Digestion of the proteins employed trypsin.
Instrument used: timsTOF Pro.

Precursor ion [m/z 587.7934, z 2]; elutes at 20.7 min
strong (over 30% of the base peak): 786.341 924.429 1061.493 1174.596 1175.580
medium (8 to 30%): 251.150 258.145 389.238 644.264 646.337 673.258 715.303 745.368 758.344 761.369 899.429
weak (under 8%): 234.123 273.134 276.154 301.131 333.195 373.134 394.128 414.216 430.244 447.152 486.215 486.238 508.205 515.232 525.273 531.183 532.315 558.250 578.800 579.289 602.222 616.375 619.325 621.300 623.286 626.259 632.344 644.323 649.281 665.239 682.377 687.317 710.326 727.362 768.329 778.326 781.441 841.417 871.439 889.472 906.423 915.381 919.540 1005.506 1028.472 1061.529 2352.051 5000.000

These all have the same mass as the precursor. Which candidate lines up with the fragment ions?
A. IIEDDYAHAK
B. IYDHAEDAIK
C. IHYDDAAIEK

Answer: C

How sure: very high, 99%
Peak assignments:
m/z 251.150: b2
m/z 258.145: y2-H2O
m/z 273.134: int HY-CO
m/z 276.154: y2
m/z 301.131: int HY
m/z 373.134: int DDAA
m/z 389.238: y3
m/z 414.216: b3
m/z 531.183: int HYDD
m/z 579.289: precursor-NH3++
m/z 626.259: b5-H2O
m/z 644.264: b5
m/z 646.337: y6
m/z 715.303: b6
m/z 758.344: a7
m/z 761.369: y7
m/z 768.329: b7-H2O
m/z 786.341: b7
m/z 899.429: b8
m/z 906.423: y8-H2O
m/z 924.429: y8
m/z 1028.472: b9
m/z 1061.493: y9